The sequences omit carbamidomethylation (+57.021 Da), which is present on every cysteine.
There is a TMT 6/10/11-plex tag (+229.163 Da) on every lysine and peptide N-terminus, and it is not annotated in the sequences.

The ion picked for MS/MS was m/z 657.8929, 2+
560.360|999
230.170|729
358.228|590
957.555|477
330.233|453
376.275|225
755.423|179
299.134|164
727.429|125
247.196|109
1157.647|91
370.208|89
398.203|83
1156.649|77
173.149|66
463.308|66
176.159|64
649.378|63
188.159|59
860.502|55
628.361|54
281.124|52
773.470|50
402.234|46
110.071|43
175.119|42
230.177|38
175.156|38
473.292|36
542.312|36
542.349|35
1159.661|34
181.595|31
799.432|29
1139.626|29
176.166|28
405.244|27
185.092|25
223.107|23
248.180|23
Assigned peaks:
y1+ 376.275
y2+ 463.308
y3+ 560.360
y5+ 773.470
y6+ 860.502
y7+ 957.555
b1+ 358.228
b3+ 542.312
b5+ 755.423
y3-H2O+ 542.349
a1+ 330.233
a5+ 727.429
precursor-NH3++ 649.378
PS internal 185.092
PSN-H2O internal 281.124
PSN internal 299.134
PSNV internal 398.203
tag ion 230.170
Shortlist:
1) QPSNVPSK | 0.99
Formula: C52[13C]8H101N13[15N]2O17
Calculated monoisotopic mass: 1313.7709 Da
Intensity explained: 80%
Protein match: Zinc finger protein 830 (A0A8D1CC94)
Protein positions: 178-185
Order not fixed by the main ion series: N4-V5

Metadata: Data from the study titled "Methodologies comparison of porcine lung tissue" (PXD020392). The sample under study is from Sus scrofa domesticus. Conditions of this sample: material: lung tissue; tmt mix: control and hydrogen sulfide inhalation lung samples; fraction: fraction 4. The peptides come from proteins digested with trypsin. The mass spectrometer used was Orbitrap Fusion Lumos, with HCD as the fragmentation method.